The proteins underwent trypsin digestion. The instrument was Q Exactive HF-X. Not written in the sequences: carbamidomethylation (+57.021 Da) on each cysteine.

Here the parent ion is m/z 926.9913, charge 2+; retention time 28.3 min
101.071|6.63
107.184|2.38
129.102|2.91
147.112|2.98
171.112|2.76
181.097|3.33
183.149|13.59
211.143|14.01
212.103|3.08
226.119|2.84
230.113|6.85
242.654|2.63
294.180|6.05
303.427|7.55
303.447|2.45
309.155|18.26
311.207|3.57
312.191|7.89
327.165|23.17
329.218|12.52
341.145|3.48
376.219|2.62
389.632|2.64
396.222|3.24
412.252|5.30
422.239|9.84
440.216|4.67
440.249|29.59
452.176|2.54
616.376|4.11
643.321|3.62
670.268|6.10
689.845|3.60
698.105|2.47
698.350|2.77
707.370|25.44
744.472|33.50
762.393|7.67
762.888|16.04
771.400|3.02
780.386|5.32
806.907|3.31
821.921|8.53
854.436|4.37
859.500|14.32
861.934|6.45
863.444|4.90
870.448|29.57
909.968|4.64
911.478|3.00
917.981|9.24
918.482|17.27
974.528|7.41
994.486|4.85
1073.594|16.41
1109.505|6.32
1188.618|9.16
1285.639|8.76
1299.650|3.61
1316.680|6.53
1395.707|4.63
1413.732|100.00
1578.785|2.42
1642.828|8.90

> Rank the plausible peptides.
LPTQPQDVDDVRITQK (firm)

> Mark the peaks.
101.07 → Imm-Q
129.10 → y1-H2O
147.11 → y1
183.15 → a2
211.14 → b2
212.10 → int. TQ-H2O
226.12 → int. QP
230.11 → int. TQ
294.18 → b3-H2O
309.16 → int. PTQ-H2O
312.19 → b3
327.17 → int. PTQ
341.15 → int. PQD
376.22 → y3
412.25 → a4
422.24 → b4-H2O
440.22 → int. PQDV
440.25 → b4
670.27 → int. PQDVDD
707.37 → y12^2
744.47 → y6
762.89 → y13-NH3^2
771.40 → y13^2
780.39 → b7
821.92 → y14^2
859.50 → y7
861.93 → y15-NH3^2
870.45 → y15^2
917.98 → parent-H2O^2
918.48 → parent-NH3^2
974.53 → y8
994.49 → b9
1073.59 → y9
1109.51 → b10
1188.62 → y10
1299.65 → y11-NH3
1316.68 → y11
1395.71 → y12-H2O
1413.73 → y12
1642.83 → y14

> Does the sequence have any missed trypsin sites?
1, on the C-terminal side of R12.